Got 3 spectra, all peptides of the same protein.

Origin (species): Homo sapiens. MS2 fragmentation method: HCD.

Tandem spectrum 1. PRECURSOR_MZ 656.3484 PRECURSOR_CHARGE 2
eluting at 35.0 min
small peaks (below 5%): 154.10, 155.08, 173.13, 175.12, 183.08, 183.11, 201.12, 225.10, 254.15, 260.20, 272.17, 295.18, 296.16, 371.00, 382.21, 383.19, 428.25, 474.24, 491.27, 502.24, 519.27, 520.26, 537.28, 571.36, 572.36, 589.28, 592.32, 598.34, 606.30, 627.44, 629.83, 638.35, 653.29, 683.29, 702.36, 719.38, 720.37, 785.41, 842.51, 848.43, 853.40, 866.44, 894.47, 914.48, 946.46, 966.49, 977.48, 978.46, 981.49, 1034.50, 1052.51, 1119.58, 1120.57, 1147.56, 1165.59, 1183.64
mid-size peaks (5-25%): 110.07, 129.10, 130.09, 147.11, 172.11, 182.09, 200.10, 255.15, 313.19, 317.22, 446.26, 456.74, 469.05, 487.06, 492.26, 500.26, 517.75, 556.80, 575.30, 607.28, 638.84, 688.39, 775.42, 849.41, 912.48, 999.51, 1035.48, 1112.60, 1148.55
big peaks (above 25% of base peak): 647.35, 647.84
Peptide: QALSHSIEEGLK [near certain, 99%]
Ion assignments:
mz,ion
647.84,p-NH3²⁺
647.35,p-H2O²⁺
775.42,y7
999.51,y9
912.48,y8
147.11,y1
317.22,y3
200.10,b2
129.10,y1-H2O
1112.60,y10
313.19,b3
1035.48,b10-NH3
456.74,y8²⁺
130.09,y1-NH3
446.26,y4
575.30,y5
182.09,b2-H2O
688.39,y6
500.26,y9²⁺
172.11,a2
110.07,H immonium
556.80,y10²⁺
607.28,b6-NH3
517.75,b10-H2O²⁺
849.41,b8-NH3
978.46,b9-NH3
592.32,y11²⁺
720.37,b7-NH3
295.18,b3-H2O
1034.50,b10-H2O
225.10,int(SH)
520.26,b5-NH3
1165.59,b11
719.38,b7-H2O
260.20,y2
1052.51,b10
866.44,b8
382.21,b4-H2O
977.48,b9-H2O
201.12,int(LS)
296.16,b3-NH3
519.27,b5-H2O
606.30,b6-H2O
173.13,int(LS-CO)
383.19,b4-NH3
428.25,y4-H2O
848.43,b8-H2O
981.49,y9-H2O
1183.64,y11
183.08,b2-NH3
183.11,int(LS-H2O)
894.47,y8-H2O
537.28,b5

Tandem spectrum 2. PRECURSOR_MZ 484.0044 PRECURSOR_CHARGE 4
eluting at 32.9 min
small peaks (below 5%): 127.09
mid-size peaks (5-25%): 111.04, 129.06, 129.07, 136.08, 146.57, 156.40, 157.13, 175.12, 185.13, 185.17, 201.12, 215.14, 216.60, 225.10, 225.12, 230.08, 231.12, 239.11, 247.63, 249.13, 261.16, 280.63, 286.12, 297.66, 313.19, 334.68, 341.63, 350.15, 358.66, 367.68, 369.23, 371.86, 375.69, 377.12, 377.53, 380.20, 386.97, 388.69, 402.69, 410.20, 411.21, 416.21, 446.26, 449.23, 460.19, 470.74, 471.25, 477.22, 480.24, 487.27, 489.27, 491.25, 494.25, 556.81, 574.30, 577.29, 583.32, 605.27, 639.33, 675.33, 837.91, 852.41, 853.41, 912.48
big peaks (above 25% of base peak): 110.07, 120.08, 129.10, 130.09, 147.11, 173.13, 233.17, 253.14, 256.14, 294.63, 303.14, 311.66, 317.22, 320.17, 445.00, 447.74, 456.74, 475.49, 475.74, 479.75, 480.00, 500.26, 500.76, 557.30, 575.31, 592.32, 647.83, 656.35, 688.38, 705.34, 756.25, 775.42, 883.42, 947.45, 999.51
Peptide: KHNNQQALSHSIEEGLK [near certain, 99%]
Ion assignments:
mz,ion
592.32,y11²⁺
129.10,y1-H2O
775.42,y7
110.07,H immonium
575.31,y5
147.11,y1
456.74,y8²⁺
647.83,y12-NH3²⁺
311.66,b5²⁺
303.14,b5-NH3²⁺
500.76,y9²⁺+i
480.00,p-NH3⁴⁺+i
688.38,y6
479.75,p-NH3⁴⁺
130.09,y1-NH3
500.26,y9²⁺
557.30,y5-H2O
317.22,y3
656.35,y12²⁺
447.74,y8-H2O²⁺
999.51,y9
173.13,int(LS-CO)
239.11,b4-NH3²⁺
480.24,p-NH3⁴⁺+2i
157.13,int(AL-CO)
411.21,b7²⁺
225.10,int(SH)
375.69,b6²⁺
446.26,y4
556.81,y10²⁺
912.48,y8
247.63,b4²⁺
605.27,b5-NH3
491.25,y9-H2O²⁺
477.22,b4-NH3
402.69,b7-NH3²⁺
185.13,int(AL)
494.25,b4
201.12,int(LS)
380.20,b3
583.32,y11-H2O²⁺
249.13,b2-NH3
313.19,int(QAL)

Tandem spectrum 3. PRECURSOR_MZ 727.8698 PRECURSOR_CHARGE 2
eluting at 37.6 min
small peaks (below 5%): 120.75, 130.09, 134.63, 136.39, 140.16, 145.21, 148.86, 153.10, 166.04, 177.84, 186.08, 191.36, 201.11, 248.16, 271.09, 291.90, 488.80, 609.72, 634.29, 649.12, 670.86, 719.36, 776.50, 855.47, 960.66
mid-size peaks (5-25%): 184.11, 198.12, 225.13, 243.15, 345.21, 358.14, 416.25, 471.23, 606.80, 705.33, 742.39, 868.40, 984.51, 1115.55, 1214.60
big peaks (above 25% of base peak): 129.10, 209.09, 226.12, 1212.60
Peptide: NKPMELYYAPTK [near certain, 99%]
Ion assignments:
mz,ion
1212.60,y10
129.10,y1-H2O
226.12,b2-NH3
345.21,y3
606.80,y10²⁺
243.15,b2
225.13,b2-H2O
742.39,y6
984.51,y8
1115.55,y9
416.25,y4
471.23,b4
358.14,int(PME)
634.29,int(PMELY)
855.47,y7
670.86,y11²⁺
719.36,p-NH3²⁺
248.16,y2
130.09,y1-NH3

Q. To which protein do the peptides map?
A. E3 ubiquitin-protein ligase RING2 (RNF2, Q99496).

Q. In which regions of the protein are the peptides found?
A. KHNNQQALSHSIEEGLK (133-149), QALSHSIEEGLK (138-149), NKPMELYYAPTK (322-333).

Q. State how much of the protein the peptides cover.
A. covered=29; length=336 residues; coverage=9%